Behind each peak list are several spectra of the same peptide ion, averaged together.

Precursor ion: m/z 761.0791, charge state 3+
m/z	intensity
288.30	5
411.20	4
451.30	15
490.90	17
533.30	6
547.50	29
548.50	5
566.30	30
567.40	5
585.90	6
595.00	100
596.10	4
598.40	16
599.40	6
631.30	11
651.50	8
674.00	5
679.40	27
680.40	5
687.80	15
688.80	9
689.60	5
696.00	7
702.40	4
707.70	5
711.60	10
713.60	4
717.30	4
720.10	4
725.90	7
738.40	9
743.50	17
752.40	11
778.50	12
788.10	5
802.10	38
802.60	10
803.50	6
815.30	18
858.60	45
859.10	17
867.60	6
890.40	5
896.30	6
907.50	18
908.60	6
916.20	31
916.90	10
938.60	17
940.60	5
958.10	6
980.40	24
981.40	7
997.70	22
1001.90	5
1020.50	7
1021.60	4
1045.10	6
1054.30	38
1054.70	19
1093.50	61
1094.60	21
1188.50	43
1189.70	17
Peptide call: LGPHSDPYLIPALEVIDYLR (confidence 0.99)
Formula: C107H165N25O30
Share of listed intensity explained: 74%
Protein match: Putative ribosomal RNA-processing protein 12 (rrp12, Q9C0X8)
Residues: 397-416
Assignments: 288.30 = y2; 451.30 = y3; 490.90 = b9(2+); 547.50 = b10(2+); 566.30 = y4; 567.40 = y4 isotope; 585.90 = y10-18(2+); 595.00 = y10(2+); 631.30 = b12(2+); 651.50 = y11(2+); 679.40 = y5; 680.40 = y5 isotope; 687.80 = b13(2+); 743.50 = b14-18(2+); 752.40 = b14(2+); 778.50 = y6; 802.10 = b15(2+); 858.60 = b16(2+); 907.50 = y7; 908.60 = y7 isotope; 916.20 = b17(2+); 980.40 = b9; 981.40 = b9 isotope; 997.70 = b18(2+); 1020.50 = y8; 1021.60 = y8 isotope; 1045.10 = b19-18(2+); 1054.30 = b19(2+); 1093.50 = b10; 1094.60 = b10 isotope; 1188.50 = y10; 1189.70 = y10 isotope

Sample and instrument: Sample origin: Schizosaccharomyces pombe. Method used for fragmentation: CID. Fragment tolerance: 0.5 m/z.